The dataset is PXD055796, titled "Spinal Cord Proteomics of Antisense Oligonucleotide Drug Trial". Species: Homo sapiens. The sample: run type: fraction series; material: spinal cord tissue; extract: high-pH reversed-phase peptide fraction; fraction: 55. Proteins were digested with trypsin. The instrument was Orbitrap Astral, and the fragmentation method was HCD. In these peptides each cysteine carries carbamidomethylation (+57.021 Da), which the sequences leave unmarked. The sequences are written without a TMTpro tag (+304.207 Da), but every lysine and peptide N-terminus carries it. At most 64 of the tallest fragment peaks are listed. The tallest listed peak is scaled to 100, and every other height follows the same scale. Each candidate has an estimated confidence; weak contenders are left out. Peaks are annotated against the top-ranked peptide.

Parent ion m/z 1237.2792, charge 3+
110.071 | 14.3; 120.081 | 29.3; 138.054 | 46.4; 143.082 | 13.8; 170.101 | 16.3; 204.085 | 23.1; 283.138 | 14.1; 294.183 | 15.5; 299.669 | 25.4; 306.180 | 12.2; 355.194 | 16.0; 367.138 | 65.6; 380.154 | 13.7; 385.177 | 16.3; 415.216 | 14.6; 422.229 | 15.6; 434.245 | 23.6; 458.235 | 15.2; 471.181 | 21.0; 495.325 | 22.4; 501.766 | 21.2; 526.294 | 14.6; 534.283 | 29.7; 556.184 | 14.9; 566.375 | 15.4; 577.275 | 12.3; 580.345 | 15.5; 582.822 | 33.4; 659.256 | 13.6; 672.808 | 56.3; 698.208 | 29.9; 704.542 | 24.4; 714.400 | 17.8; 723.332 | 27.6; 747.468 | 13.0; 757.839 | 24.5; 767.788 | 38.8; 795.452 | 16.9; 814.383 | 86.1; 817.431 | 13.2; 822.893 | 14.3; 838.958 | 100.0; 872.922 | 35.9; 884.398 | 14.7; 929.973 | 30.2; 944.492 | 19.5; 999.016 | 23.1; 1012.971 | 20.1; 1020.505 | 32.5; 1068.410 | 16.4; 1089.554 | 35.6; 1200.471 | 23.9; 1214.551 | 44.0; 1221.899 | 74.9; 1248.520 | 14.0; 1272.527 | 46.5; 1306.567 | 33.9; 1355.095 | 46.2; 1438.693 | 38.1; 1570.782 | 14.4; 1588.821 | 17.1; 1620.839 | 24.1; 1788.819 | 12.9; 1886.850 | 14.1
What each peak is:
1438.693 y(14)
1089.554 y(21)^2
534.283 b(2) +DN
458.235 b(5)^2 +PHF
672.808 b(9)^2
723.332 b(10)^2 +T
872.922 b(13)^2 +SIV
757.839 b(11)-H2O^2
814.383 b(12)-H2O^2
283.138 GGPA internal
415.216 VISD internal
110.071 imm H
120.081 imm F
Suggested sequence: DNPHFENGETSIVISDVLPGGPADGLLQENDR (highly likely)
Mods: only the fixed ones | Elemental formula: C153[13C]7H250N42[15N]2O57 | Calculated mass: 3708.8192 Da | Bond coverage: 7 of 31 | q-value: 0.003 | Species: Homo sapiens | Order not fixed by the main ion series: D1-N2, P3-F5, E6-E9, I12-V13, I14-L18, P19-R32